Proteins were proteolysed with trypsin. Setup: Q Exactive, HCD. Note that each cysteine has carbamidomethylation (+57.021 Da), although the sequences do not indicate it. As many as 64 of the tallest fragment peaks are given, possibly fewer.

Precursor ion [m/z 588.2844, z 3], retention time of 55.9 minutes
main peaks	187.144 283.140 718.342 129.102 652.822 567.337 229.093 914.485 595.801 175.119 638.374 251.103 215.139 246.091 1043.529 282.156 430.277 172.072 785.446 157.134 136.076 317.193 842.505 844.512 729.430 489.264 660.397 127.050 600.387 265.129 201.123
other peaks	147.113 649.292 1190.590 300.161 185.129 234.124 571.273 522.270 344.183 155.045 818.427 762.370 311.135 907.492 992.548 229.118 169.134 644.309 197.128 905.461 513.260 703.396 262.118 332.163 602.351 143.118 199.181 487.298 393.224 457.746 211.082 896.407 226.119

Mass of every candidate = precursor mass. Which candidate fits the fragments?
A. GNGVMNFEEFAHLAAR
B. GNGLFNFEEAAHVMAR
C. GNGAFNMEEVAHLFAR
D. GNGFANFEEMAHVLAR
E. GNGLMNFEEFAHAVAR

Candidate A: GNGVMNFEEFAHLAAR. Counting the matched b and y ions gives 17 for A, 3 for B, 4 for C, 3 for D and 3 for E.

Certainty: confident
Labelled peaks: 155.045 [b2-NH3], 157.134 [internal LA-CO], 172.072 [b2], 175.119 [y1], 185.129 [internal LA], 211.082 [b3-H2O], 229.093 [b3], 234.124 [internal NF-CO], 246.091 [internal MN], 262.118 [internal NF], 311.135 [b4-NH3], 317.193 [y3], 393.224 [y7 2+], 430.277 [y4], 457.746 [y8 2+], 513.260 [y9-H2O 2+], 522.270 [y9 2+], 567.337 [y5], 595.801 [y10 2+], 638.374 [y6], 644.309 [y11-NH3 2+], 652.822 [y11 2+], 718.342 [y12 2+], 785.446 [y7], 914.485 [y8], 1043.529 [y9], 1190.590 [y10]